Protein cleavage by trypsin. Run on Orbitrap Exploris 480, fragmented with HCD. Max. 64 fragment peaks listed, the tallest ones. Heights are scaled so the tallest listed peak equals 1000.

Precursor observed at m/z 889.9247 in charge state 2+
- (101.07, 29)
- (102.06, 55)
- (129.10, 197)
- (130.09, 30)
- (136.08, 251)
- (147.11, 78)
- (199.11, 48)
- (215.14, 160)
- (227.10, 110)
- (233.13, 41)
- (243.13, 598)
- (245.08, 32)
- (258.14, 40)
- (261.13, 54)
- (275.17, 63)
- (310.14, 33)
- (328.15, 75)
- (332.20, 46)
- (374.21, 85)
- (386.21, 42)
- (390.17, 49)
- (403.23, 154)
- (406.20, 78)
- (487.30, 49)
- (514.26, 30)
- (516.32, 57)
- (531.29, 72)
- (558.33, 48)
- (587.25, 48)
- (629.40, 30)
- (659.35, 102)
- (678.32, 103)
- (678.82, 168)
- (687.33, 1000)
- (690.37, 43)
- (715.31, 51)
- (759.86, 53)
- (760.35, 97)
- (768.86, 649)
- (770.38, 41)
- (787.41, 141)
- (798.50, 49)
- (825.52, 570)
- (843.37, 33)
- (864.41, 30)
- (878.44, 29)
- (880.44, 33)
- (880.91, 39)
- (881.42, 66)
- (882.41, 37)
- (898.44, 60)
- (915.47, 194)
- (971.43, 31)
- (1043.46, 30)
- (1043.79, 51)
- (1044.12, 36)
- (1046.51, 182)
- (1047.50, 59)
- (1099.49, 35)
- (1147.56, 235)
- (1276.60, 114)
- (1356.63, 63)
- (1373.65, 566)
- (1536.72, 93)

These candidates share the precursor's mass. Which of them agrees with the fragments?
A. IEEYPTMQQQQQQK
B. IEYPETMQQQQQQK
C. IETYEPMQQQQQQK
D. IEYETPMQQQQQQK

B (IEYPETMQQQQQQK).

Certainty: 99%
Identified fragments: 101.07 [immonium Q], 102.06 [immonium E], 129.10 [y1-H2O], 130.09 [y1-NH3], 136.08 [immonium Y], 147.11 [y1], 199.11 [internal-PE-CO], 215.14 [a2], 227.10 [internal-PE], 233.13 [internal-YP-CO], 243.13 [b2], 258.14 [y2-NH3], 261.13 [internal-YP], 275.17 [y2], 310.14 [internal-PET-H2O], 328.15 [internal-PET], 386.21 [y3-NH3], 390.17 [internal-EYP], 403.23 [y3], 406.20 [b3], 514.26 [y4-NH3], 531.29 [y4], 587.25 [internal-PETMQ], 659.35 [y5], 678.32 [y11-H2O(2+)], 678.82 [y11-NH3(2+)], 687.33 [y11(2+)], 715.31 [internal-PETMQQ], 759.86 [y12-H2O(2+)], 760.35 [y12-NH3(2+)], 768.86 [y12(2+)], 770.38 [y6-NH3], 787.41 [y6], 880.91 [precursor-H2O(2+)], 881.42 [precursor-H2O(2+) isotope], 898.44 [y7-NH3], 915.47 [y7], 1046.51 [y8], 1147.56 [y9], 1276.60 [y10], 1356.63 [y11-NH3], 1373.65 [y11], 1536.72 [y12]